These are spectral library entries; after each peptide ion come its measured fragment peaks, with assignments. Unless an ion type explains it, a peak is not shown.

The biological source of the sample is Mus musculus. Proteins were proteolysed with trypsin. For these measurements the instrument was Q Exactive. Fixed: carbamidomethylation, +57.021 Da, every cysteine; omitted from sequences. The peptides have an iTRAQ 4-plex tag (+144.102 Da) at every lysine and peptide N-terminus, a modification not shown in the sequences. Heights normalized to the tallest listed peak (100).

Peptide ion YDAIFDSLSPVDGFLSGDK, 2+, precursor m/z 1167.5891
120.081 37 imm(F)
136.076 83 imm(Y)
145.109 54 intact tag
291.214 91 y1
308.172 16 b1
423.200 51 b2
446.237 23 y3-NH3
463.263 31 y3
494.236 100 b3
579.329 17 a4
607.321 47 b4
646.353 24 y5-NH3
663.377 16 y5
867.472 33 y7
869.420 25 b6
How sure: 99%

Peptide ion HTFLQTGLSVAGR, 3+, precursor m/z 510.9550
101.071 13 imm(Q)
120.081 18 imm(F)
145.108 17 intact tag
158.092 14 y1-NH3
159.113 12 internal-SV-CO
175.119 25 y1
187.107 7 internal-SV
215.114 13 y2-NH3
228.134 7 internal-VAG
232.140 10 y2
242.150 16 internal-LQ
258.144 8 internal-GLS
265.646 8 b3^2
282.168 10 b1
286.151 17 y3-NH3
303.177 38 y3
322.188 5 b4^2
365.204 6 b2-H2O
383.216 21 b2
386.217 6 b5^2
402.245 32 y4
427.735 13 b6-H2O^2
471.267 7 y5-H2O
489.278 100 y5
502.290 11 a3
530.284 54 b3
602.363 26 y6
615.374 12 a4
641.371 6 y7-H2O
643.369 38 b4
659.383 58 y7
760.431 46 y8
771.427 14 b5
871.463 7 y9-NH3
888.490 5 y9
How sure: 99%

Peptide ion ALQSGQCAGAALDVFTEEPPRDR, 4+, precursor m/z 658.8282
101.071 19 imm(Q)
120.081 28 imm(F)
133.043 33 imm(C(cam))
145.108 32 intact tag
175.119 73 y1
200.103 22 internal-AGA
300.155 19 internal-ALD
320.680 34 y5^2
329.230 29 b2
457.289 77 b3
466.241 22 internal-PPRD
500.245 20 y8^2
526.313 18 b4-H2O
544.322 33 b4
573.779 19 y9^2
583.332 21 b5-H2O
601.344 47 b5
622.344 29 y5-H2O
623.317 93 y10^2
640.352 47 y5
680.828 42 y11^2
729.401 51 b6
737.370 42 y12^2
772.889 42 y13^2
808.410 21 y14^2
836.918 100 y15^2
872.438 45 y16^2
952.453 29 y17^2
How sure: 99%

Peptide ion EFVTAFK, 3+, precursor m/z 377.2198
120.081 57 imm(F)
145.098 8 internal-TA-CO
145.108 13 intact tag
173.092 2 internal-TA
219.646 2 y2^2
246.157 19 a1
246.651 4 y3-NH3^2
274.152 64 b1
291.215 100 y1
393.226 10 a2
420.239 1 y6-NH3^2
421.221 69 b2
438.283 66 y2
492.295 14 a3
509.321 18 y3
520.289 19 b3
603.327 23 b4-H2O
610.369 3 y4
621.337 1 b4
How sure: 99%